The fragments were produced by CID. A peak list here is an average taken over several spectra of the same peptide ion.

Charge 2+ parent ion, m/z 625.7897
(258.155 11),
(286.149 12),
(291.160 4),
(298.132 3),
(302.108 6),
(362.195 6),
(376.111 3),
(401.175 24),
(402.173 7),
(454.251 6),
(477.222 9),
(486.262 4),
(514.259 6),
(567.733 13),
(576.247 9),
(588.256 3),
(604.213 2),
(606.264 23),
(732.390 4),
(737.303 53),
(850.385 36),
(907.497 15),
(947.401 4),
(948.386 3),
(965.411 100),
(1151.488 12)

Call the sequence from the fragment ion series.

From precursor m/z 625.7897 and charge 2+, the neutral mass comes to 1249.565 Da.

y ladder as read from the C-terminus, with water plus a proton (19.018) as the base:
y(n) 291.160: +272.142 = an open gap
y(n) 362.195: +71.035 = A
y(n) 477.222: +115.027 = D
y(n) 606.264: +129.042 = E
y(n) 737.303: +131.039 = M
y(n) 850.385: +113.082 = L/I
y(n) 965.411: +115.026 = D
y(n) 1151.488: +186.077 = W
Last y -> MH+ (whole peptide): 99.08 = V

Series: b; read from: N-terminus; start: a proton (1.007):
b2 286.149: +285.142 = a gap that fits E + R, or V + W (order open)
b3 401.175: +115.026 = D
b4 514.259: +113.084 = L/I

Partial sequence: VWDLMEDA[272.142]. I and L are not distinguished.

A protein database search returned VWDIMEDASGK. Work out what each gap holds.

272.142 = SGK (calculated 272.148)
Whole peptide: calculated 1249.565 Da, measured 1249.565.

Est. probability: 0.99
Peak identities:
mz,ion
291.160,y3
362.195,y4
477.222,y5
606.264,y6
737.303,y7
850.385,y8
965.411,y9
1151.488,y10
576.247,y10^2
286.149,b2
401.175,b3
514.259,b4
588.256,y6-H2O
947.401,y9-H2O
948.386,y9-NH3
567.733,y10-NH3^2
258.155,a2
486.262,a4
302.108,int. WD
376.111,int. MED
402.173,b3 iso1